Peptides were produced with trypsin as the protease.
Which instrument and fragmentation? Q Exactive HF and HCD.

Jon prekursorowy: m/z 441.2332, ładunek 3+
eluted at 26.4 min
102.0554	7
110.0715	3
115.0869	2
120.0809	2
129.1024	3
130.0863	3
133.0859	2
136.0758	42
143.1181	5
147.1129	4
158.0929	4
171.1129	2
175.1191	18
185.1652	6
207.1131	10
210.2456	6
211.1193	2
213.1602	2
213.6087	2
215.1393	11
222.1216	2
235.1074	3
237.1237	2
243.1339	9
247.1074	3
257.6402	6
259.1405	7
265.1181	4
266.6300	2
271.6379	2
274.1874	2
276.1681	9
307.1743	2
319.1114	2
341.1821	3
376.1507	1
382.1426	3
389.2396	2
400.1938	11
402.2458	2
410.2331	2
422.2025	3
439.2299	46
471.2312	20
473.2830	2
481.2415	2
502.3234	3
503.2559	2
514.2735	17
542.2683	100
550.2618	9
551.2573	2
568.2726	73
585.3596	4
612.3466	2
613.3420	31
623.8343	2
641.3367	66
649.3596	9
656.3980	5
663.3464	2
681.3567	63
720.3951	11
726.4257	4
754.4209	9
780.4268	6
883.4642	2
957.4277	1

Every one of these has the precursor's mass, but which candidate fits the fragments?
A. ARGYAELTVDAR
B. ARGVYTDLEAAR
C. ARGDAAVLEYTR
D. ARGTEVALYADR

ARGDAAVLEYTR (C). How many b and y ions match? 1 for A, 2 for B, 14 for C and 1 for D.

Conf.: 99%
Annotation:
imm(E): 102.0554
imm(Y): 136.0758
int. AV-CO: 143.1181
y1-NH3: 158.0929
int. AV: 171.1129
y1: 175.1191
int. VL-CO: 185.1652
b2-NH3: 211.1193
int. VL: 213.1602
int. LE-CO: 215.1393
int. YT-CO: 237.1237
int. LE: 243.1339
int. YT-H2O: 247.1074
y2-NH3: 259.1405
int. YT: 265.1181
b6^2: 271.6379
y2: 276.1681
y5^2: 341.1821
b4: 400.1938
y3-NH3: 422.2025
y3: 439.2299
b5: 471.2312
a6: 514.2735
b6: 542.2683
y4-H2O: 550.2618
y4: 568.2726
a7: 613.3420
b7: 641.3367
y5-H2O: 663.3464
y5: 681.3567
a8: 726.4257
b8: 754.4209
y6: 780.4268
b9: 883.4642